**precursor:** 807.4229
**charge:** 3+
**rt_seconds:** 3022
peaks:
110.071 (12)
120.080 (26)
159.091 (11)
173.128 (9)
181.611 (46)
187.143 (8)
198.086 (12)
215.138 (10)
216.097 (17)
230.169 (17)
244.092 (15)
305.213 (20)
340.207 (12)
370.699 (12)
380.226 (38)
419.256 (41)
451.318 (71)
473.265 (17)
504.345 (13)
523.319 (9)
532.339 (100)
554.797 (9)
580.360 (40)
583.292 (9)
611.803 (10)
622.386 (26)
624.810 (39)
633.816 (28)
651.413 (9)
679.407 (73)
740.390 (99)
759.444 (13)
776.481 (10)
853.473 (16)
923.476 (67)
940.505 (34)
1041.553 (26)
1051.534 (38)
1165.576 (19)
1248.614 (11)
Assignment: (tmtpro)-NLFEDQNTLTSIC(cam)EK(tmtpro) - 99%
PTMs: a TMTpro tag on the N-terminus, carbamidomethylation on C13 and a TMTpro tag on K15
Chemical formula: C92[13C]14H172N22[15N]4O35S
Intensity explained: 71%
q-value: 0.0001
Fragment assignments: b(2) = 532.34, y(3) = 740.39, b(3) = 679.41, y(1) = 451.32, b(5) = 923.48, b(1) = 419.26, y(2) = 580.36, b(6) = 1051.53, y(5) = 940.51, imm F = 120.08, y(6) = 1041.55, tag ion = 305.21, b(7) = 1165.58, NT internal = 216.10, y(4) = 853.47, DQ internal = 244.09, a(2) = 504.35, NT-H2O internal = 198.09, y(3)^2 = 370.70, b(8)-H2O = 1248.61, TL internal = 215.14, a(3) = 651.41, TL-CO internal = 187.14

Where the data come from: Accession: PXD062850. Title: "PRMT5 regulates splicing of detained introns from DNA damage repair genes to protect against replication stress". The sample is from Homo sapiens. The sample: material: Merkel cell carcinoma cells. Protease used: trypsin. Mass spectrometer: Orbitrap Eclipse. Fragmentation method: HCD.